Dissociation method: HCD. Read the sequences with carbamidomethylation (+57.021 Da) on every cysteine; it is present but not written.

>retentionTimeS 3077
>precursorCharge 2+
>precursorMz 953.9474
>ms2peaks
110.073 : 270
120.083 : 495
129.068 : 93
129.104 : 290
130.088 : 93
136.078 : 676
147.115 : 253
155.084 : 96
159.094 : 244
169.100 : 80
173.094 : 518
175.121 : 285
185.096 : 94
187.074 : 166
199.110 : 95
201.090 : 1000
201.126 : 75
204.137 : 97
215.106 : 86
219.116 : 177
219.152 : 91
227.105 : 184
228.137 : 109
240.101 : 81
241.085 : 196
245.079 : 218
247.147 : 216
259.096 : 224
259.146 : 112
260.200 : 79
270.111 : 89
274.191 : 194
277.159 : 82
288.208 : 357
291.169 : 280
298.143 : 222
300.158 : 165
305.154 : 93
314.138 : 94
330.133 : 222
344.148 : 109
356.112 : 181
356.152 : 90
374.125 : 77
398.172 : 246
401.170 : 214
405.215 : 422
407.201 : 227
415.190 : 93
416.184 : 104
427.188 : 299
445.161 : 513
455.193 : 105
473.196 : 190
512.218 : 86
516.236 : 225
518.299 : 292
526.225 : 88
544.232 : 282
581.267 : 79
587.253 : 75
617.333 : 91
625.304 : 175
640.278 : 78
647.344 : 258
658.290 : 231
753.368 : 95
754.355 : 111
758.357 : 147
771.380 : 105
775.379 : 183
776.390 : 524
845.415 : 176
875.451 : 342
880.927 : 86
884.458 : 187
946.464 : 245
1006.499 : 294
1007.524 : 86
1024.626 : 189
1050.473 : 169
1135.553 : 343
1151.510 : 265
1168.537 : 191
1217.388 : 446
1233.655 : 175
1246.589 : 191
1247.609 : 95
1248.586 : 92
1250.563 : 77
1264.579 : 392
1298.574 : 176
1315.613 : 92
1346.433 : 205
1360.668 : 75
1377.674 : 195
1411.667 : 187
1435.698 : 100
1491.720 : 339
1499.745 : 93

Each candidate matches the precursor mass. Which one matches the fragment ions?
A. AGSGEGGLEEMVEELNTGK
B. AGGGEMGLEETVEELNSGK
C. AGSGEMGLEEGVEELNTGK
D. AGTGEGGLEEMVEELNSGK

D (AGTGEGGLEEMVEELNSGK).

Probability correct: 99%
Peak annotations: 129.068 is b2, 129.104 is y1-H2O, 130.088 is y1-NH3, 147.115 is y1, 204.137 is y2, 228.137 is int. GGL, 291.169 is y3, 300.158 is int. GLE, 398.172 is b5-H2O, 405.215 is y4, 416.184 is b5, 455.193 is b6-H2O, 512.218 is b7-H2O, 518.299 is y5, 625.304 is b8-H2O, 647.344 is y6, 754.355 is b9-H2O, 776.390 is y7, 875.451 is y8, 1006.499 is y9, 1135.553 is y10, 1246.589 is y11-H2O, 1264.579 is y11, 1377.674 is y12, 1491.720 is y14